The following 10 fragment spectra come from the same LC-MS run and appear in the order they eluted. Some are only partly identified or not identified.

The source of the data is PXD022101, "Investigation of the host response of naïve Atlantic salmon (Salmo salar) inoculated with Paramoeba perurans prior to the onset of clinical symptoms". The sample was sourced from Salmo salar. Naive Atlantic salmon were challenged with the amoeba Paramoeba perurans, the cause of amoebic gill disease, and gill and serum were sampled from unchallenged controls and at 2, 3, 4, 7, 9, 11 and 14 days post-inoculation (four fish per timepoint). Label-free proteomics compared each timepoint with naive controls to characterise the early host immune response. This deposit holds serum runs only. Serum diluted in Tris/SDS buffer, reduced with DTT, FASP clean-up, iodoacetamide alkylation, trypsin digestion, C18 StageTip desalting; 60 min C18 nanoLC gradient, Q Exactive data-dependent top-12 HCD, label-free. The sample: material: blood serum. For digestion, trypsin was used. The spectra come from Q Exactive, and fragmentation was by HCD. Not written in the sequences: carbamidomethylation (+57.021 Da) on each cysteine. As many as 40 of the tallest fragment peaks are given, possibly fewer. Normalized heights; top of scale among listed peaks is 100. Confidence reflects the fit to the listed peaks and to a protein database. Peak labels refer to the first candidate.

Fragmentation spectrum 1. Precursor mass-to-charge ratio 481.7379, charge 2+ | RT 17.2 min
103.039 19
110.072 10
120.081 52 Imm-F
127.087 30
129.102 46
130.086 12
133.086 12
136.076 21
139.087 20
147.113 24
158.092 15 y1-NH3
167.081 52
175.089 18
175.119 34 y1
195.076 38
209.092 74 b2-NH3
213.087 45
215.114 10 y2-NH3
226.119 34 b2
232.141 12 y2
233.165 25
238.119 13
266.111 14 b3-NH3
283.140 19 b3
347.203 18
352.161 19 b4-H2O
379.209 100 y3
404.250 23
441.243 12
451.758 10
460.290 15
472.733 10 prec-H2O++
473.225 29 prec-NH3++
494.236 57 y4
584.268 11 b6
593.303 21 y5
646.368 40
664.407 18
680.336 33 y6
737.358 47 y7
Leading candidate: KD[Dehydrated]GSVDFGR (strong)

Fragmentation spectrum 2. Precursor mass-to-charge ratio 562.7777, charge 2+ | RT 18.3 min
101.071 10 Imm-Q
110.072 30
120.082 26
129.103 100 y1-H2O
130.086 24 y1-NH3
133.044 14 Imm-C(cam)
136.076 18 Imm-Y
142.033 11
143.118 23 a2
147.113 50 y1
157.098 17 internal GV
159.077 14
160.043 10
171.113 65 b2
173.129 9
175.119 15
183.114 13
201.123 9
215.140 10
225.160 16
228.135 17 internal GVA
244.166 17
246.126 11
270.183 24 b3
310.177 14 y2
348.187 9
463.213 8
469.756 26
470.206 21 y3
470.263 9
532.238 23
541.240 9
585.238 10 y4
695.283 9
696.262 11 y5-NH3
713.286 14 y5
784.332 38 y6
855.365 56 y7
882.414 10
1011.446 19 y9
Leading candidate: IGVAAQN[Deamidated]CYK (strong)

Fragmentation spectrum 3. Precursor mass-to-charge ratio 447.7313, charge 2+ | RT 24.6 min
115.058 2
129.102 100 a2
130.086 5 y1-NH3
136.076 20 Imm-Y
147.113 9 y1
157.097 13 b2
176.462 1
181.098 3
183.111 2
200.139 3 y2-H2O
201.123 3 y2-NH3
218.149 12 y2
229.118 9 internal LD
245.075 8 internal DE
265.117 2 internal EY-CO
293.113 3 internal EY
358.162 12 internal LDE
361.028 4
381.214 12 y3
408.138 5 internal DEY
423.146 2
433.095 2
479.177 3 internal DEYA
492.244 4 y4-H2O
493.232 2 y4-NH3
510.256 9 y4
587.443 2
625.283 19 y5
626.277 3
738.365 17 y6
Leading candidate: GVLDEYAK (very strong)

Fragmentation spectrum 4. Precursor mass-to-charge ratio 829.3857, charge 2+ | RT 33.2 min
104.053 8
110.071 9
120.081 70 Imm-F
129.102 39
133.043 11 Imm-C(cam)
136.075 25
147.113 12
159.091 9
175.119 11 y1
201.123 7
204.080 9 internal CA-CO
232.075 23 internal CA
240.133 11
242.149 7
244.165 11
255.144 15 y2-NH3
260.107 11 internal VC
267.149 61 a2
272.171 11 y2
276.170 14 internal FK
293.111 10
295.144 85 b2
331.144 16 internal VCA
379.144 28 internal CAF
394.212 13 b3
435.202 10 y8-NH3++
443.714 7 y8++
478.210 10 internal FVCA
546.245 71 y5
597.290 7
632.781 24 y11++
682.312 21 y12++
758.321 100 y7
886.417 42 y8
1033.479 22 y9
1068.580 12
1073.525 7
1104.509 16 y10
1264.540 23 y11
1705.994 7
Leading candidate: FFVCAFKPDGGCPR (very strong)

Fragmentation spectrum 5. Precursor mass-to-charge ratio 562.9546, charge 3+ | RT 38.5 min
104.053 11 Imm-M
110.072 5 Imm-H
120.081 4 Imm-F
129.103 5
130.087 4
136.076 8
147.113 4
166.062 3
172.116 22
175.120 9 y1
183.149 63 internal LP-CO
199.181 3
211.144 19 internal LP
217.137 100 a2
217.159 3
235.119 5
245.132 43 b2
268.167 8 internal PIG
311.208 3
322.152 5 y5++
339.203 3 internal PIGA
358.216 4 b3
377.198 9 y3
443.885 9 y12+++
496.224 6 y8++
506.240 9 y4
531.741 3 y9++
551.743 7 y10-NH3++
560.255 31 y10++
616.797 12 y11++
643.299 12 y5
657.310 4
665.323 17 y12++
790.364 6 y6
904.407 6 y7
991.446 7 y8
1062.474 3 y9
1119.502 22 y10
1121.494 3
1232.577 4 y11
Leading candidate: MILPIGASNFHEAMR (very strong)

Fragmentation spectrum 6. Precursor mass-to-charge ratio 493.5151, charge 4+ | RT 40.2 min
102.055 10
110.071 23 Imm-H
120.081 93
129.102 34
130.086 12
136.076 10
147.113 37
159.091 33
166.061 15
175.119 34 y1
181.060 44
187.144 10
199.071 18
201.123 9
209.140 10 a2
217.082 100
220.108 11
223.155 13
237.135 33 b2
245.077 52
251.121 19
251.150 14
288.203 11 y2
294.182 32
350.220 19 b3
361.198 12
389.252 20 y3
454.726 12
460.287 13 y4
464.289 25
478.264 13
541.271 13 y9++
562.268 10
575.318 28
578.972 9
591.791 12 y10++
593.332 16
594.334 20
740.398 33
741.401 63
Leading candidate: VHLPQTITILDNQATLR, carrying a potassium ion in place of a proton (+37.956 Da) at an undetermined site (strong)

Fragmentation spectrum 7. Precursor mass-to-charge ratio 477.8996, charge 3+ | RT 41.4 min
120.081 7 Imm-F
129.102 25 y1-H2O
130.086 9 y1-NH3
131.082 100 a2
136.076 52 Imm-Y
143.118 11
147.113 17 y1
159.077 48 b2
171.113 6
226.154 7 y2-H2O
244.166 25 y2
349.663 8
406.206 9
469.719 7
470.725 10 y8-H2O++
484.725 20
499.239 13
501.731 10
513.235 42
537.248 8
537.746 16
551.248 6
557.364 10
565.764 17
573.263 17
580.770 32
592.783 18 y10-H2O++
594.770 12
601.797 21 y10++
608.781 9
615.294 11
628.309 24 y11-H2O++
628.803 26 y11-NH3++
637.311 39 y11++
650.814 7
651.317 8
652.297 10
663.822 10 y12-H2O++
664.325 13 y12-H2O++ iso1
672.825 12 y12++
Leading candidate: SAAPFTLIEGYPK plus a calcium ion in place of two protons (+37.947 Da), site not determined (weak)

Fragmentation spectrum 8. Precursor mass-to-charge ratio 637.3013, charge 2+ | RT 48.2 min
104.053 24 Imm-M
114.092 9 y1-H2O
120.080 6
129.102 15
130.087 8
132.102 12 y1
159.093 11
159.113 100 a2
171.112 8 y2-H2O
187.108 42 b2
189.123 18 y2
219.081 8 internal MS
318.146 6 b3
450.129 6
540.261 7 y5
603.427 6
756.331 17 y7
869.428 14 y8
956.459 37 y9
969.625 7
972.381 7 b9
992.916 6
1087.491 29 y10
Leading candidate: SVMSLTDSELGL, carrying a sodium ion in place of a proton (+21.982 Da) at an undetermined site (strong)

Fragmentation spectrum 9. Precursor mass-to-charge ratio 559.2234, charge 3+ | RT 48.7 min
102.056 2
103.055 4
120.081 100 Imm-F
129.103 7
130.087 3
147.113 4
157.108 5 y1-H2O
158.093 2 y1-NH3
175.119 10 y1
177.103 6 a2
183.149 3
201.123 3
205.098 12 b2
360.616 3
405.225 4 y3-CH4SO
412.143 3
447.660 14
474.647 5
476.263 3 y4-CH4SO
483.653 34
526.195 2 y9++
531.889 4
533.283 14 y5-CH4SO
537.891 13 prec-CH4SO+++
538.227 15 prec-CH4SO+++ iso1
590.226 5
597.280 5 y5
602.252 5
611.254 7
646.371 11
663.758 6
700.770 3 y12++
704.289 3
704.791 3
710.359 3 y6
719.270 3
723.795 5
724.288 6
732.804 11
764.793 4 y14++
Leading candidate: FGADSFGMDLGAFM[Oxidation]R and a calcium ion in place of two protons (+37.947 Da), position not fixed by the fragments (strong)

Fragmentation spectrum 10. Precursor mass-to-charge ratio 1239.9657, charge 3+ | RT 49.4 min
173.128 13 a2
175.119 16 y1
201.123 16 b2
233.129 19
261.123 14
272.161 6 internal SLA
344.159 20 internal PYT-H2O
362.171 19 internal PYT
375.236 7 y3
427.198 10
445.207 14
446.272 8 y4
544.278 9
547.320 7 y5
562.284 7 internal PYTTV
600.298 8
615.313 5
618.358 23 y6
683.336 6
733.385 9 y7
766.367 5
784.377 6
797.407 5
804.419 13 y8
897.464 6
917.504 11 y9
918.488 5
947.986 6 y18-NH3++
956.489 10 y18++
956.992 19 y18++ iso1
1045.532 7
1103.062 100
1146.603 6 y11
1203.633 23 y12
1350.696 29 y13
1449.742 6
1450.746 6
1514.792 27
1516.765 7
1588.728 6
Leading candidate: SLDNLQQFADSTSKSLAPYTTVFGTQLADATATVR (strong)